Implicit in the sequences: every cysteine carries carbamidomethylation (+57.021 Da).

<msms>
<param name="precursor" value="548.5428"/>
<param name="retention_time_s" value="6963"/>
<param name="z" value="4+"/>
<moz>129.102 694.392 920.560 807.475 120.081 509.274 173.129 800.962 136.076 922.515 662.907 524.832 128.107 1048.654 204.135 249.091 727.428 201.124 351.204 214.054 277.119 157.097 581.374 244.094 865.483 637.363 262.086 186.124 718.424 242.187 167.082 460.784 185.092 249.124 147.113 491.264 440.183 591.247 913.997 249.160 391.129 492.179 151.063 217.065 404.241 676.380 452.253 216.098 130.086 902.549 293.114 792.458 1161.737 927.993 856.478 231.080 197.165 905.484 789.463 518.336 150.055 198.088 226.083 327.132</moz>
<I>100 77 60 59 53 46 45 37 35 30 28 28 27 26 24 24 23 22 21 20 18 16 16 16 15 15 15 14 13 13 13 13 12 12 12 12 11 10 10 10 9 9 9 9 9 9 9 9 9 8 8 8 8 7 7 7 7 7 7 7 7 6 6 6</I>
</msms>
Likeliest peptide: VTM(ox)NEFEYLKLLGKGTFGK
Certainty: very strong, 99%
PTMs: oxidation on M3
Molecular formula: C101H159N23O29S
Monoisotopic mass: 2190.1395 Da
Precursor mass error: +1.2 ppm
Matched intensity: 84%
Bonds covered: 16 of 18
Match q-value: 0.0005
Explained peaks:
120.081 → imm. F
129.102 → y1-H2O+
130.086 → y1-NH3+
136.076 → imm. Y
147.113 → y1+
173.129 → a2+
186.124 → y2-H2O+
201.124 → b2+
204.135 → y2+
216.098 → internal NE-CO
226.083 → internal NE-H2O
231.080 → internal TM(ox)-H2O
242.187 → internal LK
244.094 → internal NE
249.091 → internal TM(ox)
249.124 → internal TF
262.086 → internal M(ox)N
277.119 → internal EF
293.114 → internal EY
351.204 → y3+
391.129 → internal M(ox)NE
404.241 → y8++
440.183 → internal FEY
452.253 → y4+
460.784 → y9++
491.264 → y5-H2O+
492.179 → internal TM(ox)NE
509.274 → y5+
518.336 → internal YLKL
524.832 → y10++
581.374 → y11++
591.247 → b5+
637.363 → y6+
662.907 → y12++
676.380 → y7-H2O+
694.392 → y7+
718.424 → y13-H2O++
727.428 → y13++
789.463 → y8-H2O+
800.962 → y14++
807.475 → y8+
856.478 → y15-H2O++
865.483 → y15++
902.549 → y9-H2O+
913.997 → y16-NH3++
920.560 → y9+
1048.654 → y10+
1161.737 → y11+

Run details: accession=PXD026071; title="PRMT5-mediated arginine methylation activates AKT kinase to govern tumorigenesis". The specimen is from Homo sapiens. Conditions of this sample: strain: HEK293T; material: cells; genotype: HA-AKT1 overexpression; time: 48 h post transfection; extract: HA immunoprecipitation, AKT1 gel band. Proteolysis: trypsin. Instrument = Orbitrap Fusion Lumos; fragmentation = HCD.